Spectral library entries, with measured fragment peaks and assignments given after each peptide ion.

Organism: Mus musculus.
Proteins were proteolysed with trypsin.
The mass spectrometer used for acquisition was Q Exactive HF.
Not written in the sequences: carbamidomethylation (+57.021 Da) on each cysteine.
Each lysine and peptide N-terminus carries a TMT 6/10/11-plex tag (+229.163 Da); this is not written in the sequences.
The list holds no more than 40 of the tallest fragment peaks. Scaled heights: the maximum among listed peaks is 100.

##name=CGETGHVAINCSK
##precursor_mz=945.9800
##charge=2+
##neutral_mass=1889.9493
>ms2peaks
[110.0719, 12] H immonium
[173.1499, 8]
[176.1597, 7]
[186.1533, 6]
[188.1600, 8]
[230.1705, 100] tag ion
[296.1352, 6] internal TGH
[362.2064, 17] a1
[376.2762, 21] y1
[390.2017, 22] b1
[422.2035, 6]
[436.2007, 11] b6++
[447.2230, 9] b2
[463.3083, 19] y2
[521.7532, 5]
[548.2706, 18] a3
[576.2662, 36] b3
[623.3393, 22] y3
[649.3198, 9] a4
[677.3137, 22] b4
[720.3559, 5] y4-NH3
[734.3360, 34] b5
[737.3829, 47] y4
[827.4025, 8]
[843.3998, 50] a6
[850.4688, 21] y5
[871.3943, 77] b6
[904.4788, 5] y6-NH3
[921.5048, 49] y6
[928.5901, 5]
[942.4697, 16] a7
[970.4630, 37] b7
[1020.5720, 22] y7
[1041.5018, 37] b8
[1154.5869, 12] b9
[1157.6284, 8] y8
[1214.6494, 6] y9
[1268.6219, 7] b10
[1315.6934, 7] y10
[1733.8403, 11]
Posterior probability: 90%

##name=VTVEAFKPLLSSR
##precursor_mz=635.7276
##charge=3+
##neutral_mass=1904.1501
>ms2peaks
[101.0716, 6]
[120.0813, 45] F immonium
[158.0928, 9] y1-NH3
[159.0920, 30]
[173.1289, 7]
[175.1193, 26] y1
[183.1495, 8]
[188.1599, 8]
[201.1237, 6]
[211.1447, 9]
[230.1707, 100] tag ion
[269.1244, 5]
[301.2441, 18] a1
[315.2598, 11]
[329.2390, 21] b1
[343.2547, 29]
[376.2764, 7]
[430.2872, 15] b2
[529.3561, 9] b3
[583.3768, 6]
[590.2908, 17]
[603.3881, 8]
[611.3727, 29]
[617.3854, 22] b7++
[624.3892, 7] y9++
[658.3989, 16] b4
[672.4055, 24] y6
[689.3579, 10]
[729.4360, 13] b5
[769.4578, 9]
[772.3960, 13]
[788.9675, 7] y12++
[797.4523, 12]
[874.5207, 14]
[876.5177, 10]
[883.4302, 6]
[893.5323, 8]
[900.4564, 13]
[1419.8066, 6]
[1590.9110, 7]
Posterior probability: 99%

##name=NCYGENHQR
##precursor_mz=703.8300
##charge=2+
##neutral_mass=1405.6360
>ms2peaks
[110.0718, 68] H immonium
[112.0875, 32] R-NH3 immonium
[143.1181, 100]
[158.0928, 21] y1-NH3
[175.1192, 97] y1
[229.1300, 15]
[230.1704, 68] tag ion
[240.1345, 13]
[247.1969, 11]
[252.1090, 11] internal NH
[286.1517, 14] y2-NH3
[288.2026, 14]
[302.5856, 12]
[303.1777, 16] y2
[316.2185, 12] a1
[344.2134, 27] b1
[345.1971, 14]
[401.2708, 15]
[423.2100, 11] y3-NH3
[431.2371, 17]
[440.2366, 14] y3
[443.2932, 15]
[476.2496, 12] a2
[504.2437, 19] b2
[537.2545, 13] y4-NH3
[554.2794, 20] y4
[613.4001, 14]
[614.3841, 41]
[631.4133, 22]
[639.3132, 16] a3
[653.3920, 11]
[659.4023, 19]
[670.4223, 36]
[825.3746, 12] a5
[853.3723, 20] b5
[967.4184, 41] b6
[1248.5208, 12]
[1249.5177, 25]
[1251.5197, 17]
[1252.5291, 23]
Posterior probability: 99%

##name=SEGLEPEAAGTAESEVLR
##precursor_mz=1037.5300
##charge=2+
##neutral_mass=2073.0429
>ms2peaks
[158.0927, 12] y1-NH3
[175.1192, 59] y1
[176.1597, 9]
[188.1600, 12]
[227.1030, 13] internal EP
[230.1705, 96] tag ion
[271.1767, 11] y2-NH3
[288.2031, 9] y2
[289.2075, 15] a1
[298.1402, 14] internal PEA
[315.2594, 9]
[317.2022, 27] b1
[343.2544, 12]
[376.2756, 11]
[387.2719, 20] y3
[418.2502, 20] a2
[446.2451, 42] b2
[493.8141, 16]
[503.2669, 60] b3
[588.3566, 53] a4
[603.3469, 33] y5
[616.3511, 56] b4
[717.3990, 36] a5
[745.3940, 100] b5
[803.4261, 8] y7
[943.4927, 8] y9-H2O
[961.4957, 13] y9
[969.5985, 9]
[971.4910, 22] b7
[986.6213, 69]
[1032.5338, 14] y10
[1042.5320, 16] b8
[1087.6689, 43]
[1103.5703, 27] y11
[1113.5646, 11] b9
[1329.6667, 77] y13
[1458.7137, 14] y14
[1628.8152, 15] y16
[1916.9203, 13]
[1919.9297, 8]
Posterior probability: 99%